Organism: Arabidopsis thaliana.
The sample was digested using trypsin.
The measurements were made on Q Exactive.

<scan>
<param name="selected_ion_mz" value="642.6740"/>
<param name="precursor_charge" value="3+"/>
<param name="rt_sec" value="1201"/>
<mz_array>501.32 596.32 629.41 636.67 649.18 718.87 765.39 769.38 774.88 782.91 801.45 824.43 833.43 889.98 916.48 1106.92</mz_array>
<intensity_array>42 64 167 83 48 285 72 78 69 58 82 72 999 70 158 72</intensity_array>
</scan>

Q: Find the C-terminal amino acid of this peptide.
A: Lysine, written K.

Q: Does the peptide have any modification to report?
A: No, none to report.

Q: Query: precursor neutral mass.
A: 1925.000 Da. Working: subtract the proton mass 1.00728 from the m/z, then multiply by 3.

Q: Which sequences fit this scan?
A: FLTQSGTFKDGDLRVNK (99%)

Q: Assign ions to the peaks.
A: y10^2 = 596.32, y5 = 629.41, precursor-18^3 = 636.67, y13^2 = 718.87, b14-18^2 = 774.88, y14^2 = 782.91, y7 = 801.45, b15-18^2 = 824.43, b15^2 = 833.43, y16^2 = 889.98, y8 = 916.48

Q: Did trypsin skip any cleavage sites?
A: 2, on the C-terminal side of K9 and R14.

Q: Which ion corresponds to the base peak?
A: The ion b15^2 accounts for m/z 833.43: the first 15 residues (FLTQSGTFKDGDLRV), charge 2+.